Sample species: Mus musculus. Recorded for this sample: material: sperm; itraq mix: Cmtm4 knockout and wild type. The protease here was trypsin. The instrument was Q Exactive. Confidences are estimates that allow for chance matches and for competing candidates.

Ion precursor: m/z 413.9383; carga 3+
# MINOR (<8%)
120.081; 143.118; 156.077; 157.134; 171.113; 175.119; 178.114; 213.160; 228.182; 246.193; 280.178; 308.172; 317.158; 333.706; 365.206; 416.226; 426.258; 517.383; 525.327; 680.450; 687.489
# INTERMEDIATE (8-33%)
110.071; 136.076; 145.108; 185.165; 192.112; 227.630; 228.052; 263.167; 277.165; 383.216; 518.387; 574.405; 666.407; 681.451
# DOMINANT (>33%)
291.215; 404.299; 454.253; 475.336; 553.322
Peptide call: (itraq4)-THAVLVALK(itraq4) (prob. 99%)
PTMs: an iTRAQ 4-plex tag on the N-terminus and an iTRAQ 4-plex tag on K9; Elemental formula: C52[13C]6H102N14[15N]2O13; Error: -1.9 ppm; Backbone bonds with an ion: 7 of 8; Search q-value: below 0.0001; Taxon: Mus musculus; Precursor neutral mass: 1238.793 Da; Order not fixed by the main ion series: T1-H2
Assigned peaks: 110.071 imm. H, 143.118 internal-AV-CO, 145.108 whole tag, 171.113 internal-AV, 185.165 internal-VL-CO, 192.112 b2^2, 213.160 internal-VL, 227.630 b3^2, 277.165 b4^2, 291.215 y1, 308.172 internal-HAV, 333.706 b5^2, 365.206 b2-H2O, 383.216 b2, 404.299 y2, 426.258 a3, 454.253 b3, 475.336 y3, 525.327 a4, 553.322 b4, 574.405 y4, 666.407 b5, 687.489 y5